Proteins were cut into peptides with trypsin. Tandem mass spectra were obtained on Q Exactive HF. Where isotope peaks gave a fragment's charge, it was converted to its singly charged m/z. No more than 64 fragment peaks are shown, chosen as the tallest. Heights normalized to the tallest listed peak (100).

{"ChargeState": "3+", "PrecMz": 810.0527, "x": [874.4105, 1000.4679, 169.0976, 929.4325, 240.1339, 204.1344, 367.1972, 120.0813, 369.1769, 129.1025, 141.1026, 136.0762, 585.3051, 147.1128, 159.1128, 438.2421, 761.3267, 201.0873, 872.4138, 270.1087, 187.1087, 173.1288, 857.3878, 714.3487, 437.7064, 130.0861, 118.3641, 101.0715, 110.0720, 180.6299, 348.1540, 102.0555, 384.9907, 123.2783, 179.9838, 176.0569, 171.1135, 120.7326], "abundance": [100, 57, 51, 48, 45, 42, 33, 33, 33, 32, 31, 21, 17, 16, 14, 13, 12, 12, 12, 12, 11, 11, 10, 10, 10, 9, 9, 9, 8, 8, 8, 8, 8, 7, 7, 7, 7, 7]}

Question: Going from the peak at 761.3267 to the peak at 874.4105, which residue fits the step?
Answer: It works out to 113.0838, which fits leucine or isoleucine (L/I) (residue mass 113.0841).

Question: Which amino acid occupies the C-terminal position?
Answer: Lysine, K.

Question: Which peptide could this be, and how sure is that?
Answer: QM[Oxidation]RDDVLPAAESVAGSAEFAYGK
Match probability: 99%

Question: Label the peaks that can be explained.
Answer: a1 at 101.0715 | immonium E at 102.0555 | immonium F at 120.0813 | y1-18 at 129.1025 | y1-17 at 130.0861 | immonium Y at 136.0762 | internal PA-28 at 141.1026 | y1 at 147.1128 | internal PA at 169.0976 | internal VA at 171.1135 | y2-17 at 187.1087 | internal AE at 201.0873 | y2 at 204.1344 | internal PAA at 240.1339 | internal AEF at 348.1540 | y3 at 367.1972 | internal PAAE at 369.1769 | b7(2+) at 437.7064 | y4 at 438.2421 | y5 at 585.3051 | y6 at 714.3487 | b6 at 761.3267 | b7-17 at 857.3878 | y8 at 872.4138 | b7 at 874.4105 | y9 at 929.4325 | y10 at 1000.4679